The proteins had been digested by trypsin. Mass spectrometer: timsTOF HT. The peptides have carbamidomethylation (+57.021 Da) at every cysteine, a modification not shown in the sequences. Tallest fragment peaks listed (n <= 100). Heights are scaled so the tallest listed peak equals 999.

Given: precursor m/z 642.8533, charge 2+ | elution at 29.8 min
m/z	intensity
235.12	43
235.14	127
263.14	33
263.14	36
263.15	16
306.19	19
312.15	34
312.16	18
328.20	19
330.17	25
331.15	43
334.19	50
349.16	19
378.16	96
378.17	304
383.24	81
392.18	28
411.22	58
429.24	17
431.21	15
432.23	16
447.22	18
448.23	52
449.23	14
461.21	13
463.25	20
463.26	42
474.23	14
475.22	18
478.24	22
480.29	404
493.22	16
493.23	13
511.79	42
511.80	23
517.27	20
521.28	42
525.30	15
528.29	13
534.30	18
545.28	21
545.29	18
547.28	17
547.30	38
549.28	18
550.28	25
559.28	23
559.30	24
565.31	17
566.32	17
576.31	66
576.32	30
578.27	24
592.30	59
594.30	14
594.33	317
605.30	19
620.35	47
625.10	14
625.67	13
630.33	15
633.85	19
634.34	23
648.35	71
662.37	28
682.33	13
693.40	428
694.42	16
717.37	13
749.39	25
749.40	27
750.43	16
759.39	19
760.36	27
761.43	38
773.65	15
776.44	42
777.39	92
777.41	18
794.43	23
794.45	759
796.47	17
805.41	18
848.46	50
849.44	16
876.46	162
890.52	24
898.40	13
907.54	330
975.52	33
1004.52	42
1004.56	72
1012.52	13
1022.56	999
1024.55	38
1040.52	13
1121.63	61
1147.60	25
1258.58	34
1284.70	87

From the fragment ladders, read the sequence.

Precursor m/z 642.8533, charge 2+, neutral mass 1283.692 Da.

y ladder as read from the C-terminus, with water plus a proton (19.018) as the base:
y 383.24: +364.22 = residues not identified by this step
y 480.29: +97.05 = P
y 594.33: +114.04 = N
y 693.40: +99.07 = V
y 794.45: +101.05 = T
y 907.54: +113.09 = L/I
y 1022.56: +115.02 = D
y 1121.63: +99.07 = V
From the final y ion to the full peptide (MH+): 163.07 = Y

Beginning at a proton (1.007), read the b ions from the N-terminus:
b2 263.14: +262.13 = perhaps V + Y (order unknown)
b3 378.17: +115.03 = D
b5 592.30: +214.13 = perhaps L/I + T (order unknown)
b7 805.41: +213.11 = perhaps G + R, or N + V (order unknown)

Combined: YVDLTVNP[gap 364.22]. These steps give only the mass of each gap. Mass does not tell L from I, so L stands for either.

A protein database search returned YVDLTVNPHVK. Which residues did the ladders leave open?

- HVK: calculated 364.222, observed 364.22
Total: 1283.687 Da calculated, 1283.692 Da from the precursor.

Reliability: firm
Fragment matches: 383.24 = y3, 480.29 = y4, 594.33 = y5, 693.40 = y6, 794.45 = y7, 907.54 = y8, 1022.56 = y9, 511.79 = y9^2, 1121.63 = y10, 263.14 = b2, 378.17 = b3, 592.30 = b5, 805.41 = b7, 776.44 = y7-18, 777.41 = y7-17, 890.52 = y8-17, 1004.56 = y9-18, 235.14 = a2, 633.85 = parent-18^2, 634.34 = parent-17^2, 1284.70 = parent, 235.12 = int. PH, 330.17 = int. DLT, 334.19 = int. PHV, 349.16 = int. NPH, 429.24 = int. VDLT, 448.23 = int. VNPH